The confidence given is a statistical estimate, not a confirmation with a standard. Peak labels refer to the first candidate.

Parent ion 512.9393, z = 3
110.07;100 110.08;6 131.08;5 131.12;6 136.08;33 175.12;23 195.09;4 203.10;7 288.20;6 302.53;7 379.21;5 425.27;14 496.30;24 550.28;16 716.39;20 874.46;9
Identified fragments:
- 175.12: y1
- 288.20: y2
- 425.27: y3
- 496.30: y4
- 716.39: y6
- 874.46: y8
- 379.21: b3
- 550.28: b6
- 195.09: internal HG
- 110.07: Imm-H
- 136.08: Imm-Y
Peptide: IQHGGGIGTGYAHIR
P(correct): 99%
Chemical formula: C67H105N23O19; Calculated mass: 1535.7957 Da; Precursor mass error: +0.2 ppm; Matched intensity: 89%; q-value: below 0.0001; Order taken from the database: I1-H3, G8-T9, G10-Y11

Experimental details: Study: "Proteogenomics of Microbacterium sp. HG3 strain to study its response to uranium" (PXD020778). Species of origin: Microbacterium sp. Sample details: strain: HG3. enzyme=trypsin. The peptides were measured on Q Exactive HF.